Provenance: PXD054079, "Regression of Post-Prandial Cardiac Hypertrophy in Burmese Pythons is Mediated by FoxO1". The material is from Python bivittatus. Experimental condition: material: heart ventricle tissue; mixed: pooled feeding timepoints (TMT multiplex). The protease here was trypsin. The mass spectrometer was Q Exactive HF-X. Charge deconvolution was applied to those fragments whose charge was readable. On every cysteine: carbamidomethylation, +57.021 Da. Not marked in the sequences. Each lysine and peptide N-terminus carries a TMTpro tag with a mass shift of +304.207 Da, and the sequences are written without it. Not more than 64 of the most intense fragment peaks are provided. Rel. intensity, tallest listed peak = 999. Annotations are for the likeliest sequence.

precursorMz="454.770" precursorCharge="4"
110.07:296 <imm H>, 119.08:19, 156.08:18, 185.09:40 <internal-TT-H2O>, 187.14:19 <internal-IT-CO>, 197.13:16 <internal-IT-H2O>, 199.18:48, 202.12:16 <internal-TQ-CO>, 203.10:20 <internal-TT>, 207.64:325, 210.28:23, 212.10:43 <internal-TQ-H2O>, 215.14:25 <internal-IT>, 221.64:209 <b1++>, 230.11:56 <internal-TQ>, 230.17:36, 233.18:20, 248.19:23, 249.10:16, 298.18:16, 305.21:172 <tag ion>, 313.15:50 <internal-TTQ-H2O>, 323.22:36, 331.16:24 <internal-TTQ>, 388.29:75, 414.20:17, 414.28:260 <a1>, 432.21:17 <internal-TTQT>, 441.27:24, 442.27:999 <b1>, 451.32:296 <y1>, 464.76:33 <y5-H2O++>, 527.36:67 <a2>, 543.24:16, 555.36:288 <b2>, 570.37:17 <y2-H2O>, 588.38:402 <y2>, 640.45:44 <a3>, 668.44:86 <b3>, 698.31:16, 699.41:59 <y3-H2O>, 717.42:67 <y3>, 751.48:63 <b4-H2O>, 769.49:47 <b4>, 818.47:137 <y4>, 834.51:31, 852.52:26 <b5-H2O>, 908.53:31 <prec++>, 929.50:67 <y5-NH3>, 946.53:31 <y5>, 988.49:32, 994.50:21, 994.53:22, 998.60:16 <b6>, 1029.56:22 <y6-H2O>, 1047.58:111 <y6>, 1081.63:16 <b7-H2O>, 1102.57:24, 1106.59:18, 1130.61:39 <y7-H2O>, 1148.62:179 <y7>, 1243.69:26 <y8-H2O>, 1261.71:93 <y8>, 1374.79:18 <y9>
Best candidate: HIITTQTEHK (confident)
Modified residues: only the fixed ones; Formula: C68[13C]14H136N18[15N]4O23; Calculated mass: 1815.0500 Da; Matched intensity: 84%; Bond coverage: 9 of 9; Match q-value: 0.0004; Source protein: Cysteine desulfurase (NFS1, A0A9F2WFV5); Protein positions: 133-142; Measured neutral mass: 1815.051 Da